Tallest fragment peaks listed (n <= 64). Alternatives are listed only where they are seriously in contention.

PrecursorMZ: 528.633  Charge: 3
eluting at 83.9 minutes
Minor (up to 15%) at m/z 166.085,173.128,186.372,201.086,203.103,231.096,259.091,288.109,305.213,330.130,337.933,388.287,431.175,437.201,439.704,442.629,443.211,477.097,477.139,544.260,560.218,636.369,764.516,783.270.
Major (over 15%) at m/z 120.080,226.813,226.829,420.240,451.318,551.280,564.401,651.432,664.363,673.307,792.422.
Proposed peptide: TEAEELFLSLK(+304.21) - high, 99%
Molecular formula: C66[13C]7H119N13[15N]2O23
Monoisotopic mass: 1582.8779 Da
Matched intensity: 44%
Cleavages seen: 7 of 10
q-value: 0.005
Observed mass: 1582.877 Da
Order not shown by the fragments: T1-E2, A3-E4, L6-F7
Fragment matches: immonium F at 120.080 | int EA at 201.086 | a2 at 203.103 | b2 at 231.096 | int EE at 259.091 | whole tag at 305.213 | int EAE at 330.130 | b4 at 431.175 | int AEEL at 443.211 | y1 at 451.318 | b5 at 560.218 | y2 at 564.401 | y3 at 651.432 | y4 at 764.516

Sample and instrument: Protease used: trypsin. The experiment used Orbitrap Fusion Lumos as its mass spectrometer.